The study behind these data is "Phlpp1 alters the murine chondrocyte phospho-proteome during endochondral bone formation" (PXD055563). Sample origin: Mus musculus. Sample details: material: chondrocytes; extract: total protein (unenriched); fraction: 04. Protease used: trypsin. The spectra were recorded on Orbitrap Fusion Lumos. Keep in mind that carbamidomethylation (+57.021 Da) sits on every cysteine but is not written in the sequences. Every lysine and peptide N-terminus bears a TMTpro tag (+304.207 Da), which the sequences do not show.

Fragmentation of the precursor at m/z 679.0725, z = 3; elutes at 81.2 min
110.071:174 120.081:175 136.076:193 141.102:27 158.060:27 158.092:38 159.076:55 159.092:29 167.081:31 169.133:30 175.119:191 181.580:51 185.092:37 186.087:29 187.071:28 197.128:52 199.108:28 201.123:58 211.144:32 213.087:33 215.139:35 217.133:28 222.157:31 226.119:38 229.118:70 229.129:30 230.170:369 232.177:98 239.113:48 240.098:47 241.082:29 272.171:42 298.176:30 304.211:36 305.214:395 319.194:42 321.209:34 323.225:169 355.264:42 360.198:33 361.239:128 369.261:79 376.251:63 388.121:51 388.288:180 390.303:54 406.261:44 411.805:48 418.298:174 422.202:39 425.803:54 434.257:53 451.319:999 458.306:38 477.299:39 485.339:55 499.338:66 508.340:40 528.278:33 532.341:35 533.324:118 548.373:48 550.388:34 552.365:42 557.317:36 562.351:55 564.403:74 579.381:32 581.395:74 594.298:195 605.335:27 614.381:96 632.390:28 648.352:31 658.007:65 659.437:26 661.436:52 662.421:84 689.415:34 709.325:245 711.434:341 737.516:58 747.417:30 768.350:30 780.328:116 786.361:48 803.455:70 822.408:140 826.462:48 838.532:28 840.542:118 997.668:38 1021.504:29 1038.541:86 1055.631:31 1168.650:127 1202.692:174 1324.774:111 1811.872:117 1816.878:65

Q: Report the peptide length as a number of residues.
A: Length: 9 residues.

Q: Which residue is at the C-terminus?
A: Lysine, i.e. K.

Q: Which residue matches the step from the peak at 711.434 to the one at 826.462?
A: With a residue mass of 115.027, aspartate (D) matches the gap of 115.028.

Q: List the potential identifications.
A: KLFPDDPYK
Estimated probability: 99%
Lower-ranked matches: none found

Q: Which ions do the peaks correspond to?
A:
mz,ion
120.081,Imm-F
136.076,Imm-Y
305.214,tag ion
369.261,b1++
425.803,b2++
451.319,y1
499.338,b3++
614.381,y2
711.434,y3
737.516,b1
826.462,y4
997.668,b3
1038.541,y6
1324.774,b6

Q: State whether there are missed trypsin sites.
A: The chain stayed uncut after K1, which makes 1.

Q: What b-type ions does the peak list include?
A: b1, b2, b3 and b6.